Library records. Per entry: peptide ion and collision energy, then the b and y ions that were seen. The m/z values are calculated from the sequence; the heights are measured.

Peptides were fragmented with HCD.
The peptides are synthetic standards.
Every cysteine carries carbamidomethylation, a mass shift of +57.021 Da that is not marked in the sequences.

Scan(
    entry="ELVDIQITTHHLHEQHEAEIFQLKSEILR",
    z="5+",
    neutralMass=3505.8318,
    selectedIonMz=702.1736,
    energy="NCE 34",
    mz=[175.119, 243.134, 249.157, 288.203, 342.202, 401.287, 429.774, 493.803, 530.330, 567.338, 617.362, 623.880, 657.350, 688.401, 698.372, 703.036, 723.919, 740.731, 745.457, 786.417, 832.103, 856.970, 858.541, 865.786, 899.468, 937.163, 979.849, 985.521, 986.599, 1017.544, 1054.050, 1133.668, 1246.752, 1446.832],
    intensity=[4318, 6083, 393, 770, 649, 1200, 771, 424, 1535, 1715, 9999, 933, 526, 599, 726, 1251, 1440, 752, 5932, 2418, 1152, 1388, 4455, 1017, 2717, 2149, 1241, 719, 2025, 1066, 1066, 2231, 1053, 900],
    ann=["y1", "b2", "y6+++", "y2", "b3", "y3", "y7++", "y8++", "y4", "y9++", "y5", "y10++", "y16+++", "y11++", "b6", "y17+++", "y12++", "y18+++", "y6", "y19+++", "y20+++", "y14++", "y7", "y21+++", "y22+++", "y23+++", "y24+++", "y16++", "y8", "y25+++", "y17++", "y9", "y10", "y12"]
)

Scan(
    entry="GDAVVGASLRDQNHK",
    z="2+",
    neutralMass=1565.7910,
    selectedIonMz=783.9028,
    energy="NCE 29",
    mz=[147.113, 244.093, 284.172, 343.161, 526.273, 563.292, 612.826, 697.879, 710.850, 997.517, 1041.532, 1125.576, 1224.644, 1283.634],
    intensity=[4934, 7524, 1835, 6469, 2219, 2113, 3254, 9154, 4611, 3403, 3637, 9999, 6166, 3598],
    ann=["y1", "b3", "y2", "b4", "y4", "y10++", "y11++", "y13++", "b14++", "y8", "b11", "y10", "y11", "b13"]
)

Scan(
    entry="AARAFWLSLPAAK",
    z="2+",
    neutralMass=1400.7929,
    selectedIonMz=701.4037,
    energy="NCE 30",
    mz=[143.081, 147.113, 218.150, 289.187, 299.183, 386.240, 452.245, 499.324, 508.787, 517.288, 557.314, 586.356, 699.440, 703.367, 816.452, 903.484, 1016.568, 1032.588, 1103.625, 1184.657, 1255.695],
    intensity=[81, 2661, 3034, 431, 461, 9999, 511, 719, 171, 132, 362, 951, 211, 757, 1191, 2607, 8739, 129, 167, 1741, 1694],
    ann=["b2", "y1", "y2", "y3", "b3", "y4", "b8++", "y5", "b9++", "b5", "b10++", "y6", "y7", "b6", "b7", "b8", "b9", "y9", "y10", "b11", "b12"]
)

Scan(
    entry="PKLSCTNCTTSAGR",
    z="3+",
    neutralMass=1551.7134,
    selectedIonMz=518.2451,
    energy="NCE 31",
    mz=[175.119, 226.155, 232.140, 246.132, 296.656, 303.178, 339.239, 376.671, 390.210, 401.200, 426.271, 481.215, 484.217, 491.257, 531.739, 564.232, 586.302, 592.305, 607.748, 625.779, 661.297, 664.290, 687.349, 728.338, 752.336, 801.392, 866.378, 961.423, 967.426, 1062.471],
    intensity=[822, 1938, 890, 456, 135, 1889, 513, 566, 6205, 1103, 302, 1009, 137, 9999, 243, 324, 526, 6293, 148, 175, 687, 185, 892, 579, 3025, 1601, 804, 387, 215, 262],
    ann=["y1", "b2", "y2", "y5++", "y6++", "y3", "b3", "y7++", "y4", "b7++", "b4", "b8++", "y9++", "y5", "b9++", "y10++", "b5", "y6", "y11++", "b11++", "b12++", "y12++", "b6", "y13++", "y7", "b7", "y8", "b8", "y9", "b9"]
)

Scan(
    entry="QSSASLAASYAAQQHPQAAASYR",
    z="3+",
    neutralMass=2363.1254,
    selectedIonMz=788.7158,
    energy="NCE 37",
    mz=[175.119, 216.098, 303.130, 425.214, 432.222, 496.251, 567.289, 638.326, 664.329, 766.384, 781.379, 824.895, 860.414, 863.437, 895.932, 1000.496, 1128.554, 1256.613, 1327.650, 1398.687],
    intensity=[2534, 1708, 467, 298, 441, 778, 485, 783, 485, 732, 537, 453, 359, 9999, 399, 2624, 1535, 870, 1348, 576],
    ann=["y1", "b2", "b3", "y3", "y8++", "y4", "y5", "y6", "y12++", "y7", "y14++", "y15++", "y16++", "y8", "y17++", "y9", "y10", "y11", "y12", "y13"]
)

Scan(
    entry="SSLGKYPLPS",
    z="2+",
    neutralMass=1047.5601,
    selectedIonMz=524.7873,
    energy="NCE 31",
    mz=[175.071, 203.103, 288.155, 316.187, 345.177, 367.198, 413.239, 437.755, 472.266, 473.272, 576.303, 636.335, 704.398, 733.388, 761.419, 846.472, 874.503],
    intensity=[558, 9999, 69, 81, 188, 401, 549, 98, 74, 452, 215, 1581, 377, 390, 1006, 2593, 385],
    ann=["b2", "y2", "b3", "y3", "b4", "b7++", "y4", "y8++", "b9++", "b5", "y5", "b6", "y6", "b7", "y7", "b8", "y8"]
)

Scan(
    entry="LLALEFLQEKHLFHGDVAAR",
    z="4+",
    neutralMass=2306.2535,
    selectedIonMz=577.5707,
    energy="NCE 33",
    mz=[175.119, 227.175, 298.213, 363.188, 416.262, 436.722, 531.289, 540.958, 561.794, 588.310, 589.981, 625.841, 632.995, 670.690, 690.363, 694.369, 725.369, 732.064, 754.392, 810.934, 872.437, 884.468, 948.989, 985.521, 1005.531, 1122.580],
    intensity=[2132, 6015, 2157, 2326, 1449, 799, 661, 824, 2568, 3286, 2541, 1474, 4367, 4482, 2060, 9999, 2395, 1676, 2907, 2951, 2431, 4550, 3425, 972, 760, 924],
    ann=["y1", "b2", "b3", "y7++", "y4", "y8++", "y5", "y14+++", "y10++", "y6", "y15+++", "y11++", "y16+++", "y17+++", "y12++", "y18+++", "y7", "y19+++", "y13++", "y14++", "y8", "y15++", "y16++", "y9", "y17++", "y10"]
)

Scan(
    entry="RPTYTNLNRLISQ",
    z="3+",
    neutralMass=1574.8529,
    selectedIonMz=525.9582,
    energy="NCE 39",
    mz=[147.076, 234.108, 254.161, 310.164, 347.193, 355.209, 423.727, 460.277, 480.749, 518.272, 558.799, 615.341, 616.378, 619.320, 671.883, 715.399, 730.421, 733.363, 843.505, 846.447, 957.548, 960.490, 1229.675],
    intensity=[6547, 6679, 1147, 140, 140, 1485, 169, 30, 96, 1714, 9999, 2499, 633, 1026, 982, 548, 2086, 2724, 577, 489, 246, 681, 112],
    ann=["y1", "y2", "b2", "b5++", "y3", "b3", "b7++", "y4", "b8++", "b4", "b9++", "b10++", "y5", "b5", "b11++", "b12++", "y6", "b6", "y7", "b7", "y8", "b8", "b10"]
)

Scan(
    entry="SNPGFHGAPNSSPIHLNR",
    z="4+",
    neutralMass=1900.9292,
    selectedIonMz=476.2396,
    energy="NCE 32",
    mz=[175.119, 202.082, 270.156, 289.162, 299.135, 326.698, 375.224, 378.872, 402.246, 418.741, 433.201, 462.257, 467.244, 516.267, 519.278, 535.274, 539.305, 567.625, 567.804, 603.323, 631.834, 652.389, 700.363, 749.442, 836.474, 865.395, 923.506, 1037.549, 1134.601],
    intensity=[912, 4902, 2854, 1252, 638, 230, 4440, 1948, 3247, 953, 1235, 889, 1154, 206, 771, 677, 6733, 2844, 3776, 270, 706, 1996, 916, 9999, 1258, 475, 1114, 755, 643],
    ann=["y1", "b2", "y4++", "y2", "b3", "y5++", "y6++", "y10+++", "y3", "y7++", "b9++", "y8++", "y13+++", "y14+++", "y9++", "y15+++", "y4", "y16+++", "y10++", "y11++", "y12++", "y5", "y13++", "y6", "y7", "b9", "y8", "y9", "y10"]
)

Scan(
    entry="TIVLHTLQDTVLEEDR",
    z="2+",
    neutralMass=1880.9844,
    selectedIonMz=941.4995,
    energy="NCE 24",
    mz=[175.119, 215.139, 290.146, 314.207, 419.188, 427.292, 548.231, 564.350, 661.315, 665.398, 728.357, 778.482, 784.899, 834.434, 861.431, 906.541, 976.458, 1021.568, 1104.517, 1217.601, 1318.649, 1455.707],
    intensity=[773, 1099, 1218, 4975, 2932, 1457, 4023, 4355, 1241, 3598, 9550, 1178, 9999, 6659, 3232, 1187, 1256, 2876, 4069, 4829, 5986, 3781],
    ann=["y1", "b2", "y2", "b3", "y3", "b4", "y4", "b5", "y5", "b6", "y12++", "b7", "y13++", "y14++", "y7", "b8", "y8", "b9", "y9", "y10", "y11", "y12"]
)

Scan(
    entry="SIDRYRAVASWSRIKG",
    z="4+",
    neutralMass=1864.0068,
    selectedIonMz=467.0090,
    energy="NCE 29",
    mz=[201.123, 204.134, 316.150, 373.719, 373.868, 396.212, 431.730, 452.754, 473.319, 481.264, 516.783, 516.939, 554.634, 560.299, 597.332, 653.339, 696.855, 746.431],
    intensity=[804, 747, 440, 444, 335, 1394, 3818, 3606, 587, 969, 4113, 6874, 2076, 9999, 3903, 938, 426, 559],
    ann=["b2", "y2", "b3", "y6++", "b10+++", "b6++", "b7++", "y8++", "y4", "b8++", "b9++", "b13+++", "b14+++", "b10++", "b15+++", "b11++", "b12++", "y6"]
)

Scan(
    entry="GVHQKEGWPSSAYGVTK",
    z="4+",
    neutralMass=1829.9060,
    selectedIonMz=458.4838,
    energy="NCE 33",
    mz=[147.113, 157.097, 202.629, 248.160, 284.160, 294.156, 347.229, 363.195, 368.690, 404.250, 422.207, 422.215, 461.730, 510.257, 550.310, 553.773, 567.314, 597.289, 632.807, 638.351, 679.352, 705.357, 714.339, 725.383, 736.374, 792.384, 812.415, 922.453],
    intensity=[2741, 1704, 67, 7446, 903, 1691, 1371, 89, 211, 9999, 1355, 1355, 2210, 786, 414, 579, 4914, 602, 399, 1244, 206, 88, 85, 834, 388, 84, 310, 1357],
    ann=["y1", "b2", "y4++", "y2", "y5++", "b3", "y3", "y7++", "b7++", "y4", "b12+++", "b4", "b8++", "b9++", "b5", "b10++", "y5", "b11++", "b12++", "y6", "b6", "y13++", "b13++", "y7", "b7", "b15++", "y8", "b8"]
)